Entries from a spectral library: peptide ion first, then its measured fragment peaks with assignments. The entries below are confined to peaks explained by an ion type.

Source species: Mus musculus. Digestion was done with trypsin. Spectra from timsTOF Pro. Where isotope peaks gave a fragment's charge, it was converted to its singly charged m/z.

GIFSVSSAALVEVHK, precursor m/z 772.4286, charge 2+
235.105 6 int FS
284.170 9 y2
318.179 8 b3
383.238 7 y3
387.201 28 b4-H2O
405.211 14 b4
476.285 5 a5
486.269 23 b5-H2O
504.283 8 b5
512.281 24 y4
563.317 4 a6
591.314 7 b6
611.351 19 y5
724.433 22 y6
795.471 39 y7
866.507 34 y8
953.537 41 y9
1040.572 100 y10
1139.640 26 y11
1226.672 32 y12
1373.738 28 y13
1543.847 58 precursor
Probability: 99%

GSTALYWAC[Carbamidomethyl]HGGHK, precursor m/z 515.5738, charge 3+
299.131 5 b4-H2O
322.154 10 int YW-CO
350.147 9 int YW
383.675 7 y7++
398.213 10 y4
535.272 21 y5
695.302 22 y6
766.338 100 y7
935.396 17 y8-NH3
952.418 33 y8
1115.482 100 y9
1228.568 71 y10
1299.601 60 y11
1400.655 15 y12
Probability: 99%

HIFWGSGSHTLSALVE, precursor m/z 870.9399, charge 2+
223.154 1 a2
251.150 3 b2
380.207 2 b3-H2O
398.217 4 b3
518.280 2 y5
556.301 2 a4
584.298 2 b4
631.365 2 y6
641.317 2 b5
728.350 2 b6
788.401 1 b15-H2O++
1110.509 3 b10
1205.580 4 b11-H2O
1223.591 5 b11
1292.610 5 b12-H2O
1310.627 14 b12
1353.661 3 a13
1363.650 26 b13-H2O
1381.661 28 b13
1466.750 6 a14
1490.723 2 y14
1494.746 44 b14
1593.813 29 b15
1740.867 100 precursor
Probability: 99%

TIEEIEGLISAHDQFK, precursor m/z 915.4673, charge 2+
344.182 1 b3
473.225 11 b4
568.302 2 b5-H2O
674.325 4 y5
715.347 5 b6
745.367 4 y6
772.377 2 b7
832.395 5 y7
885.450 4 b8
906.462 2 precursor-H2O++
906.943 2 precursor-NH3++
945.477 5 y8
998.539 2 b9
1058.562 1 y9
1115.585 4 y10
1244.622 2 y11
1486.759 3 y13
1615.794 14 y14
1829.928 100 precursor
Probability: 99%